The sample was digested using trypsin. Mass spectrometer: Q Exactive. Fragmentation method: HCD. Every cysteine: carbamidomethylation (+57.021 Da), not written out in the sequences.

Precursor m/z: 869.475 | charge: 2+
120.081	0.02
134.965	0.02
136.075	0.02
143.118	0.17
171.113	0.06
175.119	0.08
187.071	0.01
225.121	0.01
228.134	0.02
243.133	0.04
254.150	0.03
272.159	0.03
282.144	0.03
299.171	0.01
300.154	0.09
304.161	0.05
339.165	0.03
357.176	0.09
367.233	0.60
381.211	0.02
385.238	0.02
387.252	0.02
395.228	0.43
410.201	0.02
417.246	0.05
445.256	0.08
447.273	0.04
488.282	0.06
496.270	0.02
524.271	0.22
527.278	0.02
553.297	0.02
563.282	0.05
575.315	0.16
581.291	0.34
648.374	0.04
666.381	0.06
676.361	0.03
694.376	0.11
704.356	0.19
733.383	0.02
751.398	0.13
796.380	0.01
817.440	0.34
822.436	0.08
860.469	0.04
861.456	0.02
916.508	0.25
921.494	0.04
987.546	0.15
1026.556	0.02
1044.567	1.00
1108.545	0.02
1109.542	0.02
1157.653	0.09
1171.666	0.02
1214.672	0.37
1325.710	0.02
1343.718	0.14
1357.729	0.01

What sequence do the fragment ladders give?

Taking the precursor at m/z 869.475 with its charge of 2+, we get a neutral mass of 1736.935 Da.

From a start of water plus a proton (19.018), the y ions read from the C-terminal end:
y1 175.119: +156.101 = R
y2 304.161: +129.042 = E
y3 417.246: +113.085 = L/I
y4 488.282: +71.036 = A
y5 575.315: +87.033 = S
y6 704.356: +129.041 = E
y7 817.440: +113.084 = L/I
y8 916.508: +99.068 = V
y9 987.546: +71.038 = A
y10 1044.567: +57.021 = G
y11 1157.653: +113.086 = L/I
y12 1214.672: +57.019 = G
y13 1343.718: +129.046 = E
MH+ - last y ion: 394.22 = residues left unassigned

b-ion series, N-terminus onward, starting at 1.007 (a proton):
b ion 225.121: +224.114 = residues left unassigned
b ion 282.144: +57.023 = G
b ion 395.228: +113.084 = L/I
b ion 524.271: +129.043 = E
b ion 581.291: +57.020 = G
b ion 694.376: +113.085 = L/I
b ion 751.398: +57.022 = G
b ion 822.436: +71.038 = A
b ion 921.494: +99.058 = V

So far the sequence reads <224.114>GLEGLGAVLESALER, with masses in place of the unread parts. L = Leu or Ile.

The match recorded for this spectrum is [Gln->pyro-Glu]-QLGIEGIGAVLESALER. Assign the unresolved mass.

224.114 = [Gln->pyro-Glu]-QL (calculated 224.116)
The whole peptide comes to 1736.931 Da, against 1736.935 measured.

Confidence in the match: high, 99%
Fragment ions: 143.12 [internal LG-CO] | 171.11 [internal LG] | 175.12 [y1] | 187.07 [internal EG] | 225.12 [b2] | 228.13 [internal GIG] | 243.13 [internal IE] | 254.15 [a3] | 272.16 [internal SAL] | 282.14 [b3] | 299.17 [internal GIGA] | 300.15 [internal GIE] | 304.16 [y2] | 357.18 [internal GIEG] | 367.23 [a4] | 395.23 [b4] | 417.25 [y3] | 488.28 [y4] | 524.27 [b5] | 553.30 [a6] | 563.28 [b6-H2O] | 575.32 [y5] | 581.29 [b6] | 666.38 [a7] | 676.36 [b7-H2O] | 694.38 [b7] | 704.36 [y6] | 733.38 [b8-H2O] | 751.40 [b8] | 817.44 [y7] | 822.44 [b9] | 860.47 [precursor-H2O(2+)] | 916.51 [y8] | 921.49 [b10] | 987.55 [y9] | 1026.56 [y10-H2O] | 1044.57 [y10] | 1157.65 [y11] | 1214.67 [y12] | 1325.71 [y13-H2O] | 1343.72 [y13]